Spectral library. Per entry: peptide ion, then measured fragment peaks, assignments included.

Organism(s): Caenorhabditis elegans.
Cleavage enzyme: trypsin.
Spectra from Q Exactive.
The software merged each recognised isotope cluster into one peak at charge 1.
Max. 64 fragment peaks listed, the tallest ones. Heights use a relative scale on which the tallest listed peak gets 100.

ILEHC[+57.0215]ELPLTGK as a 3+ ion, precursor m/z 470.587
MZ:147.113 | rel:39.7 | annotation:y(1)
MZ:152.057 | rel:48.3
MZ:173.129 | rel:4.2
MZ:175.119 | rel:5.6
MZ:181.096 | rel:4.0
MZ:183.149 | rel:21.6 | annotation:int. LP-CO
MZ:187.146 | rel:4.1
MZ:199.180 | rel:31.6 | annotation:a(2)
MZ:201.123 | rel:7.9 | annotation:y(4)-NH3(2+)
MZ:204.134 | rel:44.6 | annotation:y(2)
MZ:211.143 | rel:18.2 | annotation:int. LP
MZ:228.135 | rel:9.3
MZ:232.144 | rel:4.4
MZ:249.098 | rel:12.5 | annotation:int. EH-H2O
MZ:258.163 | rel:5.2 | annotation:y(5)(2+)
MZ:267.108 | rel:7.8 | annotation:int. EH
MZ:305.181 | rel:62.5 | annotation:y(3)
MZ:332.679 | rel:7.0
MZ:361.683 | rel:5.8
MZ:370.690 | rel:24.4
MZ:377.679 | rel:7.8
MZ:380.192 | rel:14.8 | annotation:int. LEH
MZ:390.210 | rel:7.0
MZ:418.266 | rel:5.4 | annotation:y(4)
MZ:493.271 | rel:7.8
MZ:496.252 | rel:13.0
MZ:503.292 | rel:8.7
MZ:515.319 | rel:90.1 | annotation:y(5)
MZ:583.289 | rel:17.0 | annotation:y(10)-H2O(2+)
MZ:622.808 | rel:15.5
MZ:632.336 | rel:7.8
MZ:643.322 | rel:10.2
MZ:651.254 | rel:6.2
MZ:669.268 | rel:17.2
MZ:740.375 | rel:11.6
MZ:741.366 | rel:4.9
MZ:757.438 | rel:4.8 | annotation:y(7)
MZ:782.349 | rel:36.3 | annotation:b(6)
MZ:813.507 | rel:5.1
MZ:861.238 | rel:5.9
MZ:917.478 | rel:28.3 | annotation:y(8)
MZ:1054.537 | rel:100.0 | annotation:y(9)
MZ:1296.658 | rel:51.4 | annotation:y(11)
ID confidence: firm, 99%

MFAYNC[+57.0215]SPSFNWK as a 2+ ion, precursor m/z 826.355
MZ:147.113 | rel:13.9 | annotation:y(1)
MZ:152.056 | rel:37.6
MZ:158.819 | rel:6.7
MZ:159.091 | rel:16.5 | annotation:Imm-W
MZ:174.160 | rel:31.9
MZ:206.100 | rel:19.1
MZ:207.112 | rel:15.0
MZ:233.091 | rel:5.5
MZ:251.122 | rel:100.0 | annotation:a(2)
MZ:279.118 | rel:65.8 | annotation:b(2)
MZ:296.199 | rel:4.9
MZ:333.191 | rel:16.7 | annotation:y(2)
MZ:350.153 | rel:61.8 | annotation:b(3)
MZ:447.235 | rel:14.5 | annotation:y(3)
MZ:546.653 | rel:5.5
MZ:778.387 | rel:62.2 | annotation:y(6)
MZ:866.416 | rel:12.6
MZ:992.210 | rel:7.5
MZ:1025.455 | rel:6.4 | annotation:y(8)
MZ:1140.492 | rel:26.2
MZ:1303.558 | rel:15.0
MZ:1643.817 | rel:7.7
MZ:1650.965 | rel:8.9
ID confidence: firm, 99%